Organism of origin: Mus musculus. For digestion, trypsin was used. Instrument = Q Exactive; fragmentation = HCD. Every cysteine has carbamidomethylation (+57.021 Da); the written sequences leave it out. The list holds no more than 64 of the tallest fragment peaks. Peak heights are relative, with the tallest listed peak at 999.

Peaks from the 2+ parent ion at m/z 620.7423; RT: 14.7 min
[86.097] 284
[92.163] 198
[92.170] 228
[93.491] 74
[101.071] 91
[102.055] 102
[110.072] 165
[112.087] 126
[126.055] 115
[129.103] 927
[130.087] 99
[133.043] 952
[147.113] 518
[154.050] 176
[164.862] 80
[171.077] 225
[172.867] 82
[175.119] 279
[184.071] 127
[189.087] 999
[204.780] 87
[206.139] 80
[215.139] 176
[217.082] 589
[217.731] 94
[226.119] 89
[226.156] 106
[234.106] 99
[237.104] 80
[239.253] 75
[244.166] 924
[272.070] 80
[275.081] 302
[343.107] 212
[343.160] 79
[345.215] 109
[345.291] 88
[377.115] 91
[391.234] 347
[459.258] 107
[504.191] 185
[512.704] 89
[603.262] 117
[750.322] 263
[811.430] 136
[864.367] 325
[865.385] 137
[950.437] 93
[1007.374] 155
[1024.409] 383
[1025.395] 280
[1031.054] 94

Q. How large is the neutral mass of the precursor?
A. In daltons, 1239.470, from (m/z − 1.00728) × 2.

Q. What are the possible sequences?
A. SECNMCNTPK (99%)

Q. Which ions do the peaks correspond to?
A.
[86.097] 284 [?]
[92.163] 198 [?]
[92.170] 228 [?]
[93.491] 74 [?]
[101.071] 91 [?]
[102.055] 102 [imm(E)]
[110.072] 165 [?]
[112.087] 126 [?]
[126.055] 115 [?]
[129.103] 927 [y1-H2O]
[130.087] 99 [y1-NH3]
[133.043] 952 [imm(C(cam))]
[147.113] 518 [y1]
[154.050] 176 [?]
[164.862] 80 [?]
[171.077] 225 [?]
[172.867] 82 [?]
[175.119] 279 [?]
[184.071] 127 [?]
[189.087] 999 [a2]
[204.780] 87 [?]
[206.139] 80 [?]
[215.139] 176 [?]
[217.082] 589 [b2]
[217.731] 94 [?]
[226.119] 89 [?]
[226.156] 106 [y2-H2O]
[234.106] 99 [?]
[237.104] 80 [?]
[239.253] 75 [?]
[244.166] 924 [y2]
[272.070] 80 [?]
[275.081] 302 [int. CN]
[343.107] 212 [?]
[343.160] 79 [?]
[345.215] 109 [y3]
[345.291] 88 [?]
[377.115] 91 [b3]
[391.234] 347 [?]
[459.258] 107 [y4]
[504.191] 185 [y8-NH3++]
[512.704] 89 [y8++]
[603.262] 117 [?]
[750.322] 263 [y6]
[811.430] 136 [?]
[864.367] 325 [y7]
[865.385] 137 [?]
[950.437] 93 [?]
[1007.374] 155 [y8-NH3]
[1024.409] 383 [y8]
[1025.395] 280 [?]
[1031.054] 94 [?]

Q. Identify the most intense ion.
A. m/z 189.087 is labelled a2, which refers to the first 2 residues (SE), charge 1+, minus CO.

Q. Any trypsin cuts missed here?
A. None were missed.